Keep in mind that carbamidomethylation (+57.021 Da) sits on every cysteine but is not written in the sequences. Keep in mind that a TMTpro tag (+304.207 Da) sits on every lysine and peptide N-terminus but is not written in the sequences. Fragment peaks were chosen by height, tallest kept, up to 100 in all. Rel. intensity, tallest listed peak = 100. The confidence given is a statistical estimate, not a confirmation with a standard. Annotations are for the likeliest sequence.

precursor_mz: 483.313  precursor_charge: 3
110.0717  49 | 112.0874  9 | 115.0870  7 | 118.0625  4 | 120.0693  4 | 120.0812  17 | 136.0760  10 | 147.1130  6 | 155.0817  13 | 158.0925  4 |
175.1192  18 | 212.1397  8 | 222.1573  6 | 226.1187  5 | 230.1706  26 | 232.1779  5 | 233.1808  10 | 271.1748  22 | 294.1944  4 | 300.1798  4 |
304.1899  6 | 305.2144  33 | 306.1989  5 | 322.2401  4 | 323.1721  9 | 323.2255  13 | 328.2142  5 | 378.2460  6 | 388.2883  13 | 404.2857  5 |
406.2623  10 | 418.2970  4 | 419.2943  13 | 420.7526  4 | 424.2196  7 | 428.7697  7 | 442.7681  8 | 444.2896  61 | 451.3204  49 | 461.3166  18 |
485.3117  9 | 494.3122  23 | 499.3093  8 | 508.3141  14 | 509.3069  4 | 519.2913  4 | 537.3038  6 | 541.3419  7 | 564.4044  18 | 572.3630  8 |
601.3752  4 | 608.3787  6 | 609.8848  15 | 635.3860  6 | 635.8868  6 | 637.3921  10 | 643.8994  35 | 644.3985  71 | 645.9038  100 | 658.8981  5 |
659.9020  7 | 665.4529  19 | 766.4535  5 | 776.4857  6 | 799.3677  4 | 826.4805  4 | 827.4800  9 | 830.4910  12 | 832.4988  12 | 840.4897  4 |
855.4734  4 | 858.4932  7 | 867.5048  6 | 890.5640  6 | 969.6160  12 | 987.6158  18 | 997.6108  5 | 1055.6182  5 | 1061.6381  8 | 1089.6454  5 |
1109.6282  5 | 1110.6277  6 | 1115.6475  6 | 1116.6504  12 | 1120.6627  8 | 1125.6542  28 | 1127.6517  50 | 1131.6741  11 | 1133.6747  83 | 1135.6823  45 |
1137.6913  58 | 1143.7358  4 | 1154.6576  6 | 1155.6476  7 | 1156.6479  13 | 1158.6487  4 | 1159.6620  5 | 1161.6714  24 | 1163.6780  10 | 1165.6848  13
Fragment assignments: 112.0874 (immonium R-NH3), 271.1748 (b2-NH3(2+)), 305.2144 (whole tag), 328.2142 (b3(2+)), 442.7681 (b5(2+)), 451.3204 (y1), 461.3166 (b1), 485.3117 (y6-H2O(2+)), 494.3122 (y6(2+)), 499.3093 (b6(2+)), 541.3419 (b2-NH3), 564.4044 (y2), 665.4529 (y3), 766.4535 (b4-NH3), 776.4857 (y4-NH3), 867.5048 (b5-NH3), 890.5640 (y5), 969.6160 (a6), 987.6158 (y6), 997.6108 (b6)
Top hit: RPPQTIK
Confidence: 99%
Formula: C53[13C]14H116N14[15N]4O16; Theoretical neutral mass: 1446.9168 Da; Explained intensity: 20%; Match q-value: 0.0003; Protein: GDP-D-glucose phosphorylase 1 (GDPGP1, Q6ZNW5); Protein's organism: Homo sapiens; Precursor neutral mass: 1446.917 Da

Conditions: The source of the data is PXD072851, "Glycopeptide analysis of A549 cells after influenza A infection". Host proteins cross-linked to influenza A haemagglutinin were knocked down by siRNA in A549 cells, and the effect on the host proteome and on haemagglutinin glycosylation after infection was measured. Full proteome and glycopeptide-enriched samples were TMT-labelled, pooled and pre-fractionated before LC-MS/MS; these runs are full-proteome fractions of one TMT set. Conditions of this sample: organism: Homo sapiens; influenza A virus; strain: A549; material: cells; fraction: F14. The proteins underwent trypsin digestion. These are HCD spectra.